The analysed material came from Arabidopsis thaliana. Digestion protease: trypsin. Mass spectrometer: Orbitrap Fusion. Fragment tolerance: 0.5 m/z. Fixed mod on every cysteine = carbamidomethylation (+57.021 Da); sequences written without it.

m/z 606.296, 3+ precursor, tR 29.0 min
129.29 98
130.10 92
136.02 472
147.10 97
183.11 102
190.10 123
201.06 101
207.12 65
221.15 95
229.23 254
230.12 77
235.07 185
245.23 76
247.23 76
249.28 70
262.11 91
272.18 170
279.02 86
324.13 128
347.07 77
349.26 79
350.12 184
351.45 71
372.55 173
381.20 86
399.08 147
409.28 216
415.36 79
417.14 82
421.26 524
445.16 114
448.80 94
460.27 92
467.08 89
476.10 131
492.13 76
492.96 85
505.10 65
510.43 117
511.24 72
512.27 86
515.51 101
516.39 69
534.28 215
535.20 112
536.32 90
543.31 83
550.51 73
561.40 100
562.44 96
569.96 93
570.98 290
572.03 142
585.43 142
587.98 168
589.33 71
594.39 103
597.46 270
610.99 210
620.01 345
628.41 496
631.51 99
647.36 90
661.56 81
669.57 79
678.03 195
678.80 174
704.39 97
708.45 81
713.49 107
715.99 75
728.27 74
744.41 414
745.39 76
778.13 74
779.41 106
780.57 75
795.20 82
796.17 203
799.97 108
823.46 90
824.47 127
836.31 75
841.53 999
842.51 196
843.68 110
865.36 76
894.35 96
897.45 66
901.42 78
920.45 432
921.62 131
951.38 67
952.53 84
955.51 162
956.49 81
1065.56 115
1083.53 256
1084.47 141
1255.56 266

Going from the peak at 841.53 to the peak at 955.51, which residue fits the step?
The gap amounts to 113.98; the matching residue is asparagine (N) at residue mass 114.04.

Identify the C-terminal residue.
It is arginine (R).

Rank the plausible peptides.
IDYAVDGQNPPHTHPR - 99%

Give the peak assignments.
841.53 = y(7), 421.26 = y(7)++, 628.41 = y(11)++, 136.02 = imm(Y), 744.41 = y(6), 570.98 = y(10)++, 1255.56 = y(11), 1083.53 = y(9), 229.23 = b(2), 409.28 = y(3), 842.51 = y(7) M+1, 678.03 = y(12)++, 272.18 = y(2), 955.51 = y(8), 1084.47 = y(9) M+1, 824.47 = y(7)-NH3, 510.43 = y(4), 713.49 = y(13)++, 201.06 = a(2), 647.36 = y(5), 823.46 = y(7)-H2O, 795.20 = y(14)++, 956.49 = y(8) M+1, 745.39 = y(6) M+1

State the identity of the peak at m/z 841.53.
The peak at m/z 841.53 is the ion y(7), which here means the last 7 residues (PPHTHPR), charge 1+.

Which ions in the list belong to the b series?
b2.

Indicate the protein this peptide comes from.
Germin-like protein subfamily 1 member 10 (At5g38930, Q9FMA9), residues 102 to 117; the same sequence is also encoded elsewhere (other genes: 1).